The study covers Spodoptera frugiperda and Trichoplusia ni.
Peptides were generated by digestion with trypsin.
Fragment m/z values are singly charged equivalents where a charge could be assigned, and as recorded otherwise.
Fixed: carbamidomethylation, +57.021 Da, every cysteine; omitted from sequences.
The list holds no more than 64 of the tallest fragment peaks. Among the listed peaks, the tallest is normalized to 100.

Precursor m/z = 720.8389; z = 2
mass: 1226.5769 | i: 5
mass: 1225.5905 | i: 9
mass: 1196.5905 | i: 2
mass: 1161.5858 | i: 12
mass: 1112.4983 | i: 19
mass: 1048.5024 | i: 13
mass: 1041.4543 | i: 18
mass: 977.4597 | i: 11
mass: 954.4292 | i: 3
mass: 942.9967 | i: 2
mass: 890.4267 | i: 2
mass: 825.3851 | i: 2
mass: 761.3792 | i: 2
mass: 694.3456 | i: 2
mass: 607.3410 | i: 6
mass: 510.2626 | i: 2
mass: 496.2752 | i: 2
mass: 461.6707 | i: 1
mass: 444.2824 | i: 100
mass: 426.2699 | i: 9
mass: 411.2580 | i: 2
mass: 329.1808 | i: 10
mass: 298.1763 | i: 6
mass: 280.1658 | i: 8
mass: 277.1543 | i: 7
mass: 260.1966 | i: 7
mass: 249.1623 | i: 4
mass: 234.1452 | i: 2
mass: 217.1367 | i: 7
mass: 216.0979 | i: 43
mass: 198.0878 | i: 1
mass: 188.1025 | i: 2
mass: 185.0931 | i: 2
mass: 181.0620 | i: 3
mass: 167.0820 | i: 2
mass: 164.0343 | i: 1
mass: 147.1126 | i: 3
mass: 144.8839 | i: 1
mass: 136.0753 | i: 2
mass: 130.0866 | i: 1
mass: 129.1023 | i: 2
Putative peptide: SQLASEMM[Oxidation]SAELK (very likely) / SQLASEM[Oxidation]MSAELK (long shot)
Mods: oxidation on M8
Molecular formula: C58H101N15O23S2
Protein's organism: Trichoplusia ni
Neutral mass: 1439.663 Da
Peak identities (best match):
b2 216.0979
y10 1112.4983
y9 1041.4543
y10-64 1048.5024
y11-64 1161.5858
y9-64 977.4597
b3 329.1808
y11 1225.5905
y2 260.1966
y8 954.4292
y1 147.1126
y7 825.3851
y6 694.3456
y8-64 890.4267
a2 188.1025
y1-18 129.1023
b2-18 198.0878
y1-17 130.0866